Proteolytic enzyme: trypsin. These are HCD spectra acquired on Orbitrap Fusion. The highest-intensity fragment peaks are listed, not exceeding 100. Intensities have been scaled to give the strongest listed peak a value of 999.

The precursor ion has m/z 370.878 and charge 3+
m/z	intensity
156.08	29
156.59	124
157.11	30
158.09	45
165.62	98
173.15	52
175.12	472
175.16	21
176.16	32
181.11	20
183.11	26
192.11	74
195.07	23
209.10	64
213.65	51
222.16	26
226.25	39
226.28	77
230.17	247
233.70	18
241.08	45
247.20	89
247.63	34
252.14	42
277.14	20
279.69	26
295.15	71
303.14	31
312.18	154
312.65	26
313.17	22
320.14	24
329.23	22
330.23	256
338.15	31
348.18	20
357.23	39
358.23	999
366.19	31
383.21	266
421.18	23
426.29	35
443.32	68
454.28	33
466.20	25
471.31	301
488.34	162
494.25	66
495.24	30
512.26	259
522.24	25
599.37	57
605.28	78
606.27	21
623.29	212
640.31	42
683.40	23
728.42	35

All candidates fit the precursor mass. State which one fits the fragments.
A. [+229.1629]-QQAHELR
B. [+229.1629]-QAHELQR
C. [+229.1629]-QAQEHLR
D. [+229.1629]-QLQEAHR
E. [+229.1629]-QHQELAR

Candidate D: [+229.1629]-QLQEAHR.

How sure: 99%
Matched peaks: 175.12 = y1+ +R | 156.59 = y2++ +H | 383.21 = y3+ +A | 192.11 = y3++ | 512.26 = y4+ +E | 640.31 = y5+ +Q | 358.23 = b1+ +[+229.1629]-Q | 471.31 = b2+ +L | 599.37 = b3+ +Q | 728.42 = b4+ +E | 157.11 = y1-H2O+ | 158.09 = y1-NH3+ | 295.15 = y2-NH3+ | 366.19 = y3-NH3+ | 494.25 = y4-H2O+ | 495.24 = y4-NH3+ | 247.63 = y4-H2O++ | 623.29 = y5-NH3+ | 454.28 = b2-NH3+ | 330.23 = a1+ | 443.32 = a2+ | 181.11 = internal-AH-CO | 209.10 = internal-AH | 320.14 = internal-EAH-H2O | 338.15 = internal-EAH | 466.20 = internal-QEAH | 230.17 = whole tag